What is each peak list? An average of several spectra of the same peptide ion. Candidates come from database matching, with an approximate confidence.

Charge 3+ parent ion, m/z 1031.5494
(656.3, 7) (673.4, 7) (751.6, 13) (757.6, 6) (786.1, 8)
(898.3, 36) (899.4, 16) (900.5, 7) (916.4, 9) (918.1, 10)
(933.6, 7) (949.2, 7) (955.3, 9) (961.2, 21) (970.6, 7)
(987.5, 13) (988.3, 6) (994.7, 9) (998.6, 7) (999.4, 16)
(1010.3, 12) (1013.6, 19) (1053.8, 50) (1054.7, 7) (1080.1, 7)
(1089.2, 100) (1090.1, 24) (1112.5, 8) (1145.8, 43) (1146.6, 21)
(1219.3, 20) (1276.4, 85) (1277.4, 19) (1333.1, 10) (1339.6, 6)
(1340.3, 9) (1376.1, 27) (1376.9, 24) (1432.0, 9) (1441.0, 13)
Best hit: VIESLNM[Oxidation]IAPGTLLVADNIITPGAPEYHK (good)
Modifications: oxidation on M7
Formula: C139H226N34O43S
Explained intensity: 63%
Order taken from the database: P10-D17, N18-I19, P22-A24, P25-K29
Fragment annotation: b6 at 656.3, y5 at 673.4, y8 at 898.3, b8 at 916.4, b9 at 987.5, y28 3+ at 998.6, y9 at 999.4, y20 2+ at 1053.8, y21-H2O 2+ at 1080.1, y21 2+ at 1089.2, y10 at 1112.5, y22 2+ at 1145.8, y23 2+ at 1219.3, y24 2+ at 1276.4, y25 2+ at 1333.1, y12 at 1339.6, y26 2+ at 1376.1, y27 2+ at 1441.0

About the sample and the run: The sample comes from Schizosaccharomyces pombe. Frag. method: CID. MS2 resolution: low (0.5 m/z tolerance).